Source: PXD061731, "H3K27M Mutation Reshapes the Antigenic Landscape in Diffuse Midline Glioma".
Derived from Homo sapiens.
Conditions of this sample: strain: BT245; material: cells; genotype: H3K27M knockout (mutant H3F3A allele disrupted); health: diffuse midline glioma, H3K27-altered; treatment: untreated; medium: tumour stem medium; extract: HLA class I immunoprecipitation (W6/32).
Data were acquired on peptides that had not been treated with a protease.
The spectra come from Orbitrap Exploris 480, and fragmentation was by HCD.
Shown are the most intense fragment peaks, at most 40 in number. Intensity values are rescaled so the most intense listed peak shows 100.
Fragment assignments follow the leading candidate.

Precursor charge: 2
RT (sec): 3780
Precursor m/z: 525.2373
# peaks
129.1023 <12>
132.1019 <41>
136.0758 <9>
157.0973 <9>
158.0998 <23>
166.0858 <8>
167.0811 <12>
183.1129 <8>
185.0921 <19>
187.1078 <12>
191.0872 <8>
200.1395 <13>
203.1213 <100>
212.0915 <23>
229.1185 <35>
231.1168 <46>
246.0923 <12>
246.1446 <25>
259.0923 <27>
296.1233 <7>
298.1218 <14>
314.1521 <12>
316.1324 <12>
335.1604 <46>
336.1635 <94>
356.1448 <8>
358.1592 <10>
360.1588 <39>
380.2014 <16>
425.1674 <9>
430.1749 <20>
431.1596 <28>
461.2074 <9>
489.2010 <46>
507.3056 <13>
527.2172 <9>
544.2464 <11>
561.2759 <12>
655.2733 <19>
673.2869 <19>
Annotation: 132.1019 is y1 +L, 246.1446 is y2 +N, 561.2759 is y5 +PSM, 231.1168 is b2 +MV, 360.1588 is b3 +E, 489.2010 is b4 +E, 673.2869 is b6 +PS, 229.1185 is y2-NH3, 544.2464 is y5-NH3, 655.2733 is b6-H2O, 203.1213 is a2, 461.2074 is a4, 157.0973 is internal PS-CO, 167.0811 is internal PS-H2O, 185.0921 is internal PS, 246.0923 is internal MN, 259.0923 is internal EE, 298.1218 is internal PSM-H2O, 316.1324 is internal PSM, 356.1448 is internal EEP, 358.1592 is internal VEE, 430.1749 is internal PSMN
Candidate: MVEEPSMNL [0.99]
Chemical formula: C43H72N10O16S2 | Precursor mass error: +3.0 ppm | Intensity explained: 61% | Cleavages seen: 6 of 8 | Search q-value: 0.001 | Source protein: Cytochrome c oxidase subunit 1 (MT-CO1, P00395) | Residues: 484-492 | Precursor neutral mass: 1048.460 Da | Order not shown by the fragments: M1-V2, P5-S6